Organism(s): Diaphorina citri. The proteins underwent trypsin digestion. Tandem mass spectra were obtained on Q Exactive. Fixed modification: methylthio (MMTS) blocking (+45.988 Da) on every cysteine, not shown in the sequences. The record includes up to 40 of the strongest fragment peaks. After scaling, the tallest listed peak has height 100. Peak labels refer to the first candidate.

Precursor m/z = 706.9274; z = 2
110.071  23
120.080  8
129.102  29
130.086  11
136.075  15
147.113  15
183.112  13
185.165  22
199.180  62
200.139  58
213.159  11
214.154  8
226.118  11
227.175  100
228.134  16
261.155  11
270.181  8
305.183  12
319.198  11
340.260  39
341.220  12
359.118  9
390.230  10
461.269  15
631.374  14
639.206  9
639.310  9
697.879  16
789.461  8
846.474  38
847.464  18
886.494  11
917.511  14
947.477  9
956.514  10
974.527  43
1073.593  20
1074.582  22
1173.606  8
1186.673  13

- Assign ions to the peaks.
  y1 at 147.113, y3 at 319.198, y4 at 390.230, y5 at 461.269, y7 at 631.374, y9 at 789.461, y10 at 846.474, y11 at 917.511, y12 at 974.527, y13 at 1073.593, y14 at 1186.673, b2 at 227.175, b3 at 340.260, y1-18 at 129.102, y1-17 at 130.086, y12-18 at 956.514, a2 at 199.180, int. IV-28 at 185.165, int. IV at 213.159, int. VGA at 228.134, int. IVG at 270.181, int. IVGA at 341.220

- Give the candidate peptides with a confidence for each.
  LIIVGAGASGIAAATK
Certainty: near certain, 99%